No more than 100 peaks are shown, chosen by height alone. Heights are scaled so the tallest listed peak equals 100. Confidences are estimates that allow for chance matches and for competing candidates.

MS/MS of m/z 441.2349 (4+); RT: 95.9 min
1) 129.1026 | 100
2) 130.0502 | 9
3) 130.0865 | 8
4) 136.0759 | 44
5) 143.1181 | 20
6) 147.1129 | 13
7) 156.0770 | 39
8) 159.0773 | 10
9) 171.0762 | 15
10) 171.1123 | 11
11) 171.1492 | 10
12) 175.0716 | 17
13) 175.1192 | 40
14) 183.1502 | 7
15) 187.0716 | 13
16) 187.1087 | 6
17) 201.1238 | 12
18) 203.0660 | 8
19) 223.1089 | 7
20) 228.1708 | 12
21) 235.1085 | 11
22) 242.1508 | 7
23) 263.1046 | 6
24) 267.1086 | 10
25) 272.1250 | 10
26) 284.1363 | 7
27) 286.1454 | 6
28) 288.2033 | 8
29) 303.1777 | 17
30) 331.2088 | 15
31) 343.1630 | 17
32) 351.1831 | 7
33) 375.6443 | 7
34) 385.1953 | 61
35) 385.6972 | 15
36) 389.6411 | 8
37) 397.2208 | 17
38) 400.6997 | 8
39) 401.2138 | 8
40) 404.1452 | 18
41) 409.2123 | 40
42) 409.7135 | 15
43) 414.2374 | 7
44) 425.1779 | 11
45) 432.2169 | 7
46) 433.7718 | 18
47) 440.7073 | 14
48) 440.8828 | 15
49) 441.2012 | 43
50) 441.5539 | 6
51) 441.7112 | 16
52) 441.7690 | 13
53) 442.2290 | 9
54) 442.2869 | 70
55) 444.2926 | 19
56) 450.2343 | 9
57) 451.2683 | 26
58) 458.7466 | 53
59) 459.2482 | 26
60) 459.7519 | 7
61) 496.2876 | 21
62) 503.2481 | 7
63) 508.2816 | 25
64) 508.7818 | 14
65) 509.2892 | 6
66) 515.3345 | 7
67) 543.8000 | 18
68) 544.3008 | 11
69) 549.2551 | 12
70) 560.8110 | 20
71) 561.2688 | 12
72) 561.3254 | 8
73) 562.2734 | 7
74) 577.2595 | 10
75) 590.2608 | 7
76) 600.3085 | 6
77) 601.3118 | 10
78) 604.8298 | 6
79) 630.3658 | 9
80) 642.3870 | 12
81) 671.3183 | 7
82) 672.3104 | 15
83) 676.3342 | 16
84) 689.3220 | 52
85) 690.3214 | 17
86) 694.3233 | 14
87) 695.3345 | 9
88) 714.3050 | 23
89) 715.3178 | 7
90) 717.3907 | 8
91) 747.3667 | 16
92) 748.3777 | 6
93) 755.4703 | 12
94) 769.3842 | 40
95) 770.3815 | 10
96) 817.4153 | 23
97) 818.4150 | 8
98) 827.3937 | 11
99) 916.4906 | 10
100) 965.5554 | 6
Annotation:
175.1192 → y1
228.1708 → b2
303.1777 → y2
400.6997 → y6-NH3++
401.2138 → y10+++
409.2123 → y6++
409.7135 → y6++ isotope
414.2374 → b4
432.2169 → y3
450.2343 → y11+++
458.7466 → y7++
459.2482 → y7++ isotope
459.7519 → y7++ 2nd isotope
508.2816 → y8++
508.7818 → y8++ isotope
543.8000 → y9++
544.3008 → y9++ isotope
561.2688 → y4
562.2734 → y4 isotope
601.3118 → y10++
671.3183 → y5-H2O
676.3342 → b6
689.3220 → y5
690.3214 → y5 isotope
747.3667 → b7
817.4153 → y6
818.4150 → y6 isotope
916.4906 → y7
Top hit: VKGEFDAVVKQEEQR - almost certain, 99%
PTMs: none | Elemental formula: C76H124N22O26 | Monoisotopic mass: 1760.9057 Da | Mass error: +2.7 ppm | Intensity explained: 30% | Bonds covered: 12 of 14

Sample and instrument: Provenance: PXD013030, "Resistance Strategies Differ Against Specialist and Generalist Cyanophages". Conditions of this sample: organism: Synechococcus; treatment: cyanophage infection. The digest was prepared with trypsin. The measurements used Q Exactive as the mass spectrometer and HCD for fragmentation.